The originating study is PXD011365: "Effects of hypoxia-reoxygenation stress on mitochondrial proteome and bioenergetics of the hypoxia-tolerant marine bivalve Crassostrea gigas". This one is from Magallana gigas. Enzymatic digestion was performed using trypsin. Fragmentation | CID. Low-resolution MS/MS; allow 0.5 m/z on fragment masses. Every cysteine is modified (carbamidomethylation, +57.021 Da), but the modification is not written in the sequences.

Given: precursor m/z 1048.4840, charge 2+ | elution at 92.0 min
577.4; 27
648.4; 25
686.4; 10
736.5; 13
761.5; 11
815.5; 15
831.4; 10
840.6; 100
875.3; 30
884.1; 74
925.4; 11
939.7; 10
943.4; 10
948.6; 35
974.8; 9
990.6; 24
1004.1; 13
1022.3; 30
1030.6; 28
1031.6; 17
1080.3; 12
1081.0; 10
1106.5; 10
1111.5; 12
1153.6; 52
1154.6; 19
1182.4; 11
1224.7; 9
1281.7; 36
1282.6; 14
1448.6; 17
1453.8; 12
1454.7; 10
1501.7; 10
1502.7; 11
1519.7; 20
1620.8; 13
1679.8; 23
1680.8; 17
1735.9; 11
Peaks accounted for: y16(2+) 840.6 | y17(2+) 884.1 | y10 1153.6 | y12 1281.7 | y18(2+) 948.6 | y5 577.4 | y6 648.4 | y9 990.6 | y16 1679.8 | b15 1519.7 | y10 iso1 1154.6 | y16 iso1 1680.8 | b14 1448.6 | b8 815.5 | y12 iso1 1282.6 | b16 1620.8 | y14 1453.8 | b17 1735.9 | b10-H2O 925.4 | b15-NH3 1502.7 | y7 761.5 | b10 943.4 | y14 iso1 1454.7 | b15-H2O 1501.7 | b11 1106.5 | y11 1224.7
Matches:
  TVESPEGN[Deamidated]GAYDNLATDTKL [98%]
Molecular formula: C88H138N22O37
Calculated mass: 2094.9593 Da
Precursor mass error: -2.8 ppm
Matched intensity: 74%
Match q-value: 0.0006
Neutral mass: 2094.953 Da